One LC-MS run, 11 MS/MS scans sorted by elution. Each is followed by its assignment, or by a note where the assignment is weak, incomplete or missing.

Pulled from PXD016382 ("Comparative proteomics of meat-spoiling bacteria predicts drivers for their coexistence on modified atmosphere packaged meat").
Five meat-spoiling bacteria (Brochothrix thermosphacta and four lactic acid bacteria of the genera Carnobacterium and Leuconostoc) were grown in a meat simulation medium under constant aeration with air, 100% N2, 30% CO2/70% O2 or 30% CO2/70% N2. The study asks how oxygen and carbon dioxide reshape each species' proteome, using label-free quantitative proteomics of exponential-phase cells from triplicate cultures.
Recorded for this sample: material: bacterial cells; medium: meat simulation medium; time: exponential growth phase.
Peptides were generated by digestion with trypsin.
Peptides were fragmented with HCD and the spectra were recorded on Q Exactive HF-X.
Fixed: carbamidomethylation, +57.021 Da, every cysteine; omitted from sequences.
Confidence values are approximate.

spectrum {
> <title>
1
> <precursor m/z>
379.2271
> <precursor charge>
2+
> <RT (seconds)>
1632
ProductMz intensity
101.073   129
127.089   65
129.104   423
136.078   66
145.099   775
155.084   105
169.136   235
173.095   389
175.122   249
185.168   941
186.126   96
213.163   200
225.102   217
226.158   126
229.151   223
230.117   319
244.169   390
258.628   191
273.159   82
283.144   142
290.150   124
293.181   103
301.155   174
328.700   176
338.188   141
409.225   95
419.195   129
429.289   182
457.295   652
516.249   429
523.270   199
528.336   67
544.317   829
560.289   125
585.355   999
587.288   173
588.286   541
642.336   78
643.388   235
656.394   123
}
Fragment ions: 175.122 = y1 +R; 457.295 = y4 +PGK; 229.151 = y4²⁺; 528.336 = y5 +A; 585.355 = y6 +G; 293.181 = y6²⁺; 656.394 = y7 +A; 328.700 = y7²⁺; 173.095 = b2 +TA; 230.117 = b3 +G; 301.155 = b4 +A; 155.084 = b2-H2O; 283.144 = b4-H2O; 145.099 = a2; 273.159 = a4; 186.126 = int GK
Call: TAGAPGKR 0.98
Molecular formula: C31H56N12O10
Calculated mass: 756.4242 Da
Explained intensity: 43%
Protein: ATP-dependent Clp protease proteolytic subunit (clpP, A0A1D2LGV8)

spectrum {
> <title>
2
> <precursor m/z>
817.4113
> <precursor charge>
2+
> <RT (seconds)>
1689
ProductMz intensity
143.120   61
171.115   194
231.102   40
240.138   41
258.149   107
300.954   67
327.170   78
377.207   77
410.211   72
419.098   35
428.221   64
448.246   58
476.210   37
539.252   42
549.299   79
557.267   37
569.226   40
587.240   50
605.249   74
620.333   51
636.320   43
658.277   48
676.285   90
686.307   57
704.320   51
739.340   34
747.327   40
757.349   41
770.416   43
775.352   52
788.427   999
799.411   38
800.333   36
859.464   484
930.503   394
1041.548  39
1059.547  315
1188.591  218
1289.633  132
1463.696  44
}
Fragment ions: 377.207 = y3 +TEK; 448.246 = y4 +A; 549.299 = y5 +T; 620.333 = y6 +A; 788.427 = y8 +PA; 859.464 = y9 +A; 930.503 = y10 +A; 1059.547 = y11 +E; 1188.591 = y12 +E; 1289.633 = y13 +T; 1463.696 = y15 +SS; 171.115 = b2 +VA; 258.149 = b3 +S; 704.320 = b7; 775.352 = b8 +A; 770.416 = y8-H2O; 636.320 = y13-H2O²⁺; 240.138 = b3-H2O; 327.170 = b4-H2O; 428.221 = b5-H2O; 557.267 = b6-H2O; 686.307 = b7-H2O; 757.349 = b8-H2O; 143.120 = a2; 231.102 = int TE
Call: VASSTEEAAPAATATEK 0.99
Molecular formula: C67H112N18O29
Calculated mass: 1632.7843 Da
Explained intensity: 84%

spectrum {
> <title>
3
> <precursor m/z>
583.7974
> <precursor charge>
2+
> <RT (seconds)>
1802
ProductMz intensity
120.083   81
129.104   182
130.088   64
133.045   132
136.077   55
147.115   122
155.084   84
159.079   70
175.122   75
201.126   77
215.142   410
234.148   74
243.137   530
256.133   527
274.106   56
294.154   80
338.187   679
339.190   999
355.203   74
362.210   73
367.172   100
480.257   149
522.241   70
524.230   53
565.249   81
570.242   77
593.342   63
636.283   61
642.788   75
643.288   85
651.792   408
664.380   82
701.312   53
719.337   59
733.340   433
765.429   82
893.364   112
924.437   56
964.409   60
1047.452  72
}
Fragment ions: 147.115 = y1 +K; 294.154 = y2 +M[Oxidation]; 480.257 = y4 +SV; 593.342 = y5 +I; 664.380 = y6 +A; 765.429 = y7 +T; 159.079 = b2 +TG; 274.106 = b3 +D; 129.104 = y1-H2O; 130.088 = y1-NH3
Call: TGDQTAISVM[Oxidation]K 0.90
Molecular formula: C47H83N13O19S
Calculated mass: 1165.5649 Da
Explained intensity: 14%
Protein: Aminotransferase (aspB, A0A1D2K806)

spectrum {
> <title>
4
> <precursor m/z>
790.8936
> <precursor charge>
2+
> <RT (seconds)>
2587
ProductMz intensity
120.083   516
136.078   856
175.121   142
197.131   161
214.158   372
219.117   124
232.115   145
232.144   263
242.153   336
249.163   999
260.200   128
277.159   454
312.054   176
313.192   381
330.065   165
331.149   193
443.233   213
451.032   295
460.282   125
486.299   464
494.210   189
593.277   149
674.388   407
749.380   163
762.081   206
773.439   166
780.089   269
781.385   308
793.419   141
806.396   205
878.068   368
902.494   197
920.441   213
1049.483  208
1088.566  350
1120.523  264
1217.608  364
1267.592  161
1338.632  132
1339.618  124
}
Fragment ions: 175.121 = y1 +R; 232.144 = y2 +G; 494.210 = y4 +M[Oxidation]D; 593.277 = y5 +V; 806.396 = y8 +GGV; 920.441 = y9 +N; 1049.483 = y10 +E; 1120.523 = y11 +A; 1267.592 = y12 +F; 1338.632 = y13 +A; 242.153 = b2 +QL; 313.192 = b3 +A; 443.233 = b4-NH3; 214.158 = a2; 781.385 = p-H2O²⁺; 120.083 = imm(F)
Call: QLAFAENGGVVM[Oxidation]DGR isolated at M+1 0.99
Molecular formula: C66H106N20O23S
Calculated mass: 1578.7460 Da
Explained intensity: 37%
Protein: Cytidylate kinase (cmk, A0A1D2LVR7)

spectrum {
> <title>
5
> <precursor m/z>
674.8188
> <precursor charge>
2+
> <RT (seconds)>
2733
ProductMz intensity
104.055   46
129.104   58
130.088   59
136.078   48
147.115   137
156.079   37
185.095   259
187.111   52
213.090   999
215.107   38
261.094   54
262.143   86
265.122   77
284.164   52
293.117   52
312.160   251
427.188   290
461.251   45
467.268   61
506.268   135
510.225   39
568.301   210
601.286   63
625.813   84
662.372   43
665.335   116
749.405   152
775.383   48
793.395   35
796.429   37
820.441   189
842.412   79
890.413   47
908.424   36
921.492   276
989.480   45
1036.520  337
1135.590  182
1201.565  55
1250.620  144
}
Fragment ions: 156.079 = y1 +H; 467.268 = y4 +PTL; 796.429 = y7 +VET; 293.117 = b2 +EY; 1201.565 = y10-H2O; 601.286 = y10-H2O²⁺; 265.122 = a2; 104.055 = imm(M); 136.078 = imm(Y)
Call: EYMEVETPTLH 0.80

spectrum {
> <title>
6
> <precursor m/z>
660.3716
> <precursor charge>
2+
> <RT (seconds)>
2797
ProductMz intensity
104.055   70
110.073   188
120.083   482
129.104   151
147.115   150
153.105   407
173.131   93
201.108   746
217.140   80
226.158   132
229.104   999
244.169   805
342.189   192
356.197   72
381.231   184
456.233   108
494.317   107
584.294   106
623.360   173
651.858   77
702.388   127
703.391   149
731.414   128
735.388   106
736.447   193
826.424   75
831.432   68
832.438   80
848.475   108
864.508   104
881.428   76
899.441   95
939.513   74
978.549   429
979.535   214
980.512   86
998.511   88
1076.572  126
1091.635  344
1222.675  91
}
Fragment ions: 147.115 = y1 +K; 244.169 = y2 +P; 381.231 = y3 +H; 494.317 = y4 +L; 623.360 = y5 +E; 736.447 = y6 +I; 864.508 = y7 +Q; 978.549 = y8 +N; 1091.635 = y9 +I; 1222.675 = y10 +M; 229.104 = b2 +PM; 342.189 = b3 +I; 456.233 = b4 +N; 584.294 = b5 +Q; 826.424 = b7 +IE; 939.513 = b8 +L; 1076.572 = b9 +H; 129.104 = y1-H2O; 226.158 = y2-H2O; 201.108 = a2; 651.858 = p-NH3²⁺; 356.197 = int INQ; 104.055 = imm(M); 110.073 = imm(H)
Call: PMINQIELHPK 0.99
Molecular formula: C59H98N16O16S
Calculated mass: 1318.7067 Da
Explained intensity: 70%

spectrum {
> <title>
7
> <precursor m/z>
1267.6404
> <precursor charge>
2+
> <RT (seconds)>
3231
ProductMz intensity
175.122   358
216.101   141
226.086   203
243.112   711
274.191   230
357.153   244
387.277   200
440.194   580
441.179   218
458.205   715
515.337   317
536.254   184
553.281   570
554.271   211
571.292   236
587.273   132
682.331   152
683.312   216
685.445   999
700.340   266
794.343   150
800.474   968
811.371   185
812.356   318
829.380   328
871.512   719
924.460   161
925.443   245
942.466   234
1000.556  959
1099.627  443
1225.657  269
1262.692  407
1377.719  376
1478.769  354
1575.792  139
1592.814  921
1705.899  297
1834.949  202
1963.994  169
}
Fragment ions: 175.122 = y1 +R; 274.191 = y2 +V; 387.277 = y3 +I; 515.337 = y4 +Q; 685.445 = y6 +GI; 800.474 = y7 +N[Deamidated]; 871.512 = y8 +A; 1000.556 = y9 +E; 1099.627 = y10 +V; 1262.692 = y11 +Y; 1377.719 = y12 +D; 1478.769 = y13 +T; 1592.814 = y14 +N; 1705.899 = y15 +I; 1834.949 = y16 +E; 1963.994 = y17 +E; 243.112 = b2 +NQ; 357.153 = b3 +N; 458.205 = b4 +T; 571.292 = b5 +I; 700.340 = b6 +E; 829.380 = b7 +E; 942.466 = b8 +I; 1575.792 = y14-NH3; 226.086 = b2-NH3; 440.194 = b4-H2O; 441.179 = b4-NH3; 553.281 = b5-H2O; 682.331 = b6-H2O; 683.312 = b6-NH3; 811.371 = b7-H2O; 812.356 = b7-NH3; 924.460 = b8-H2O; 925.443 = b8-NH3; 216.101 = int NT
Call: NQNTIEEINTDYVEAN[Deamidated]GIQIVR 0.99
Molecular formula: C107H172N30O41
Calculated mass: 2533.2296 Da
Explained intensity: 94%
Protein: lipoate--protein ligase (lplJ, A0A1D2LUD1)

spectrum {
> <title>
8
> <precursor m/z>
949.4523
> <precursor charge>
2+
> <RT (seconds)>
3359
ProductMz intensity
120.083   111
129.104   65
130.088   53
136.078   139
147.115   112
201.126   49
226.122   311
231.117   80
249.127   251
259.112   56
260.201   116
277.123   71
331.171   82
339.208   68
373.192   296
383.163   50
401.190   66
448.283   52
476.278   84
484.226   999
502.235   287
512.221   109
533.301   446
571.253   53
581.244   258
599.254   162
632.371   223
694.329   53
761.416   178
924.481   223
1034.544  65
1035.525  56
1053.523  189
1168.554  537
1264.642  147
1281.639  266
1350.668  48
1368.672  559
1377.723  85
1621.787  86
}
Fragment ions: 147.115 = y1 +K; 260.201 = y2 +I; 476.278 = y4 +SE; 533.301 = y5 +G; 632.371 = y6 +V; 761.416 = y7 +E; 924.481 = y8 +Y; 1053.523 = y9 +E; 1168.554 = y10 +D; 1281.639 = y11 +L; 1368.672 = y12 +S; 1621.787 = y15 +D[Dehydrated]GV; 277.123 = b2 +EF; 129.104 = y1-H2O; 130.088 = y1-NH3; 1350.668 = y12-H2O; 259.112 = b2-H2O; 512.221 = b5-H2O; 599.254 = b6-H2O; 249.127 = a2; 201.126 = int SL; 401.190 = int FD[Dehydrated]GV; 120.083 = imm(F); 136.078 = imm(Y)
Call: EFD[Dehydrated]GVSLDEYEVGSEIK 0.85
Molecular formula: C84H124N18O32
Calculated mass: 1896.8629 Da
Explained intensity: 59%
Protein: Large ribosomal subunit protein uL3 (rplC, A0A1D2JVA2)

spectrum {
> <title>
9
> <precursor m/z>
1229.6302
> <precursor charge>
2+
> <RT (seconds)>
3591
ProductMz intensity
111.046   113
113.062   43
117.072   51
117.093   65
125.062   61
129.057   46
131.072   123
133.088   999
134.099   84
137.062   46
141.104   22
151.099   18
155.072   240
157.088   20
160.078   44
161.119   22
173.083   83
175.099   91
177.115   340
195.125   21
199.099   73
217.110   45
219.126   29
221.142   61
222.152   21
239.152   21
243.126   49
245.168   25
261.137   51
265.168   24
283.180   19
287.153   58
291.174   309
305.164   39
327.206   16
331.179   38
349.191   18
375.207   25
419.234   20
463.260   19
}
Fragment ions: nothing assigned
Call: DN[Deamidated]ATVTYGAVDTLGVNVTTYLNR 0.10; else DNATVTYGAVDTLGVN[Deamidated]VTTYLNR 0.05; else DNATVTYGAVDTLGVNVTTYLNR isolated at M+1 0.05; else DNATVTYGAVDTLGVNVTTYLN[Deamidated]R 0.05
A deamidated peptide is hard to tell from a heavier isotope of the unmodified one.

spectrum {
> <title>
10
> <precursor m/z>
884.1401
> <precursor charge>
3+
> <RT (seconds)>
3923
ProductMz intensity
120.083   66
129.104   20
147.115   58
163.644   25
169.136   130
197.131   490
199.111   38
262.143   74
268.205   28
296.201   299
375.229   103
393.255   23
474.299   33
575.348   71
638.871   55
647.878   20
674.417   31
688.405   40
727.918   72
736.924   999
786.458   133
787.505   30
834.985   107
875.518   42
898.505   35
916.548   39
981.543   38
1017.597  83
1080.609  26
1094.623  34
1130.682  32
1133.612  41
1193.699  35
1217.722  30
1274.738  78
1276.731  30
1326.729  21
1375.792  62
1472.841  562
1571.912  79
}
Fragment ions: nothing assigned
Call: no peptide assigned

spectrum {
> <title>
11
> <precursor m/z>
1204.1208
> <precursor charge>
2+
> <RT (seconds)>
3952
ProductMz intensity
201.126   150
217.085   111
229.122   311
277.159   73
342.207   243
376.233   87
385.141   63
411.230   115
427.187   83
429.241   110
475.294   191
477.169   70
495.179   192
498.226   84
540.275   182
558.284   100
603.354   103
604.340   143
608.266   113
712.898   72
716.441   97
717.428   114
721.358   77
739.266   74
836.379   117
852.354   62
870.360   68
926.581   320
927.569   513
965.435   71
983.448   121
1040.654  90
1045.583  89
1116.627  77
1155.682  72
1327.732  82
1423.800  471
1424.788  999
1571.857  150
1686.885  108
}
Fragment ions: 475.294 = y5; 604.340 = y6 +Q[Deamidated]; 717.428 = y7 +I; 927.569 = y9 +PI; 1040.654 = y10 +I; 1155.682 = y11 +D; 1327.732 = y13 +GD; 1424.788 = y14 +P; 712.898 = y14²⁺; 1571.857 = y15 +F; 1686.885 = y16 +D; 229.122 = b2 +DL; 342.207 = b3 +L; 429.241 = b4 +S; 558.284 = b5 +E; 721.358 = b6 +Y; 836.379 = b7 +D; 983.448 = b8 +F; 411.230 = b4-H2O; 540.275 = b5-H2O; 965.435 = b8-H2O; 201.126 = a2; 217.085 = int SE; 385.141 = int PGDD; 495.179 = int SEYD; 498.226 = int PGDDI
Call: DLLSEYDFPGDDIPIIQ[Deamidated]GSALK 0.98
Molecular formula: C109H167N23O38
Calculated mass: 2406.1842 Da
Explained intensity: 72%
Protein: Elongation factor Tu (tuf, A0A1D2KGU1)